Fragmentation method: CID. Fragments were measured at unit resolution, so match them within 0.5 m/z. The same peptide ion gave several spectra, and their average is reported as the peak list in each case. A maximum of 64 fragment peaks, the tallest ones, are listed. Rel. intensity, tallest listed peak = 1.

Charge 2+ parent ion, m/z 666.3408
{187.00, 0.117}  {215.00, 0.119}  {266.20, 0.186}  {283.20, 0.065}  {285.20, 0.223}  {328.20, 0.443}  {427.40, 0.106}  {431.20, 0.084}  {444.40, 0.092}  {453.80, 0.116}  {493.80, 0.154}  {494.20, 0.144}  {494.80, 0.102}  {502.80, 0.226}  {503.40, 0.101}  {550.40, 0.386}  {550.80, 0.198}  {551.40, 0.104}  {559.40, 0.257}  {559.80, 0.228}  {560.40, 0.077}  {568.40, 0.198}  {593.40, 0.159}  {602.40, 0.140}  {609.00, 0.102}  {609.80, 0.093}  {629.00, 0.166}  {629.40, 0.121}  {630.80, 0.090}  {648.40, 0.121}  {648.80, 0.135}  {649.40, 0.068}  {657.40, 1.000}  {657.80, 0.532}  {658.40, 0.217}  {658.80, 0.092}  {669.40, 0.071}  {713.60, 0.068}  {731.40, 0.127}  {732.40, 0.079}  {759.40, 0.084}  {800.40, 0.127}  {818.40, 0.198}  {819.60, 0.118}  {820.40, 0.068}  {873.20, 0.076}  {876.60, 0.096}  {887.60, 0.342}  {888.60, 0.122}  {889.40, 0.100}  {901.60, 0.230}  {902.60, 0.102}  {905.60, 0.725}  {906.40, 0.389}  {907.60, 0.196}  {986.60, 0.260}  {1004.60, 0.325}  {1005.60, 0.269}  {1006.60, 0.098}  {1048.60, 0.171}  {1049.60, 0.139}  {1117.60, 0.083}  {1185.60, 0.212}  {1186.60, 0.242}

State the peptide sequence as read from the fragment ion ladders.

Precursor: m/z 666.3408; charge: 2+; neutral mass: 1330.667 Da.

The y series is read from the C-terminus and starts from water plus a proton (19.018):
y ion 431.20: +412.18 = a gap that this step does not resolve
y ion 568.40: +137.20 = H
y ion 731.40: +163.00 = Y
y ion 818.40: +87.00 = S
y ion 905.60: +87.20 = S
y ion 1004.60: +99.00 = V
y ion 1117.60: +113.00 = L/I
Spacing between the final y ion and MH+: 214.07 = a gap consistent with D + V, or L/I + T

Reading the b ions from the N-terminus, with a proton (1.007) as the start:
b2 215.00: +213.99 = a gap consistent with D + V, or L/I + T
b3 328.20: +113.20 = L/I
b4 427.40: +99.20 = V
b ion 901.60: +474.20 = a gap that this step does not resolve
b ion 1048.60: +147.00 = F
b ion 1185.60: +137.00 = H
Gap from the last b ion to MH+ - H2O: 128.06 = K/Q

Result: (213.99 Da)LVSSYHFH(K/Q), incomplete where a mass is shown. I and L are not distinguished.

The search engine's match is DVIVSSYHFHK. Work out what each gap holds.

213.99 Da is DV, whose residues add up to 214.095.
Its calculated mass is 1330.667 Da, and the precursor gives 1330.667.

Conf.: 99%
Interpreted peaks: precursor-H2O^2+ 657.40 | y7 905.60 | b3 328.20 | y7 iso1 906.40 | y4-H2O 550.40 | y8 1004.60 | y8-H2O 986.60 | y9^2+ 559.40 | b8 901.60 | y8^2+ 502.80 | b10 1185.60 | y4 568.40 | y6 818.40 | y2-H2O 266.20 | b9 1048.60 | b9 iso1 1049.60 | y6-H2O 800.40 | y5 731.40 | b2 215.00 | y6 iso1 819.60 | a2 187.00 | b4 427.40 | y10^2+ 609.00 | b8 iso1 902.60 | y3 431.20 | y9 1117.60 | y5-H2O 713.60